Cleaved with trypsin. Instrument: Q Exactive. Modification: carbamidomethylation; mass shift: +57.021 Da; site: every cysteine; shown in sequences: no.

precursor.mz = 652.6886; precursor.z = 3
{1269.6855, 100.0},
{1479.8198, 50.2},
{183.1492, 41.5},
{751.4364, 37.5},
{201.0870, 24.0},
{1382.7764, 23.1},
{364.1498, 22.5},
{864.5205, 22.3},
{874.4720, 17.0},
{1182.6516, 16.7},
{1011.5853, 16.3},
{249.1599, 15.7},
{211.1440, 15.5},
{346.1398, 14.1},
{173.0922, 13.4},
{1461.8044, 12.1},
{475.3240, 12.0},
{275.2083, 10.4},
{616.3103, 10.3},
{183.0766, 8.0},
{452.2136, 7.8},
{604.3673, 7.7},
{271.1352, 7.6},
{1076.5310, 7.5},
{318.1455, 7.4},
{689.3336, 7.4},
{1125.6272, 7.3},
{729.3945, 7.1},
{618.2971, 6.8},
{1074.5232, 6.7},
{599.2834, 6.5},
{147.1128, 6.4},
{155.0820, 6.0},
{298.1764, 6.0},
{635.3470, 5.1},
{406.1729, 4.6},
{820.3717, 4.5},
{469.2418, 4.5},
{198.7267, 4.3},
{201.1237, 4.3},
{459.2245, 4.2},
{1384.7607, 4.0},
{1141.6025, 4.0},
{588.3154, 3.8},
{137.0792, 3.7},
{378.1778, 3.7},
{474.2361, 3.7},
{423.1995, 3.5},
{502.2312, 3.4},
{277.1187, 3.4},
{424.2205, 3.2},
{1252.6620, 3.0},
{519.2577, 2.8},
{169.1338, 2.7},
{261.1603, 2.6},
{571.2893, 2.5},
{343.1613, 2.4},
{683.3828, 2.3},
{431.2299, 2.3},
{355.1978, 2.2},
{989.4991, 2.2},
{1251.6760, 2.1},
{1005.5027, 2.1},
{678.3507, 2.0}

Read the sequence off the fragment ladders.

For precursor m/z 652.6886 and charge 3+: neutral mass 1955.044 Da.

y series from the C-terminal end, starting value H2O + H+ (19.018):
y1 147.1128: +128.0950 = K
y2 275.2083: +128.0955 = K
y4 475.3240: +200.1157 = possibly L/I + S, or T + V (order not shown)
y5 604.3673: +129.0433 = E
y6 751.4364: +147.0691 = F
y7 864.5205: +113.0841 = L/I
y8 1011.5853: +147.0648 = F
y9 1125.6272: +114.0419 = N
y10 1182.6516: +57.0244 = G
y11 1269.6855: +87.0339 = S
y12 1382.7764: +113.0909 = L/I
y13 1479.8198: +97.0434 = P
Last y ion to MH+: 476.23 = residues not identified by this step

b ladder, read from the N-terminal end, beginning with a proton (1.007):
b2 201.0870: +200.0797 = possibly A + E (order not shown)
b3 364.1498: +163.0628 = Y

The complement of y 1479.8198 lies 113.09 from b 364.1498: L/I

Combined: <gap 200.0797>YLPLSGNFLFE<gap 200.1157>KK. These steps give only the mass of each gap. L = Leu or Ile.

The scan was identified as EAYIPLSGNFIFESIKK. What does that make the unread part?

200.0797 Da is EA, whose residues add up to 200.080.
200.1157 Da is SI, whose residues add up to 200.116.
The whole peptide comes to 1955.040 Da, against 1955.044 measured.

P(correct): 99%
Explained peaks: 147.1128 y1; 275.2083 y2; 475.3240 y4; 604.3673 y5; 751.4364 y6; 864.5205 y7; 1011.5853 y8; 1125.6272 y9; 1182.6516 y10; 1269.6855 y11; 635.3470 y11^2; 1382.7764 y12; 1479.8198 y13; 201.0870 b2; 364.1498 b3; 1251.6760 y11-H2O; 1252.6620 y11-NH3; 1461.8044 y13-H2O; 183.0766 b2-H2O; 346.1398 b3-H2O; 459.2245 b4-H2O; 1074.5232 b10-H2O; 173.0922 a2; 183.1492 internal IP-CO; 201.1237 internal LS; 211.1440 internal IP; 261.1603 internal FI; 277.1187 internal FE; 298.1764 internal PLS; 355.1978 internal PLSG; 406.1729 internal SGNF; 469.2418 internal PLSGN; 616.3103 internal PLSGNF